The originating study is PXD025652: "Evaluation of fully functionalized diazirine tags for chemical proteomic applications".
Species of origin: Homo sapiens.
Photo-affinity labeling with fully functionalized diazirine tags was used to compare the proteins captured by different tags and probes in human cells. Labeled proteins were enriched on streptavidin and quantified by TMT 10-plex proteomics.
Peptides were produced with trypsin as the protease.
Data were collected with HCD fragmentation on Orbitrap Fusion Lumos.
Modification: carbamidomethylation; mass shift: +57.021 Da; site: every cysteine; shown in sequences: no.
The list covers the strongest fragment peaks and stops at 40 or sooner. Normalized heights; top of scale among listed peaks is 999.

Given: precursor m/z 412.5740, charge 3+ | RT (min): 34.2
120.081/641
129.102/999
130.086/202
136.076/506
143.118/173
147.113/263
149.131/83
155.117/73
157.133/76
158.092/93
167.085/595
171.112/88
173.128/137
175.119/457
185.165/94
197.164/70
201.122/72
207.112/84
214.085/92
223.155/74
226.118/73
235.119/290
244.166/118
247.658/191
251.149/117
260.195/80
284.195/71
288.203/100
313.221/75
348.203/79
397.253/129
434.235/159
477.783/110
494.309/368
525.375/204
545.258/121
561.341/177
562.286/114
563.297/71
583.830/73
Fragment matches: [(175.12, "y1 +R"), (434.24, "y4 +SAT"), (562.29, "y5 +Q"), (313.22, "b3 +KAI"), (561.34, "b5 +TF"), (158.09, "y1-NH3"), (545.26, "y5-NH3"), (120.08, "imm F")]
Peptide: KAITFLQSATR (prob. 0.99)
Molecular formula: C55H94N16O16
Error: -2.6 ppm
Matched intensity: 24%
Backbone bonds with an ion: 5 of 10
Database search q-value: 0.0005
Protein's organism: Homo sapiens
Order taken from the database: K1-I3, T4-F5, S8-T10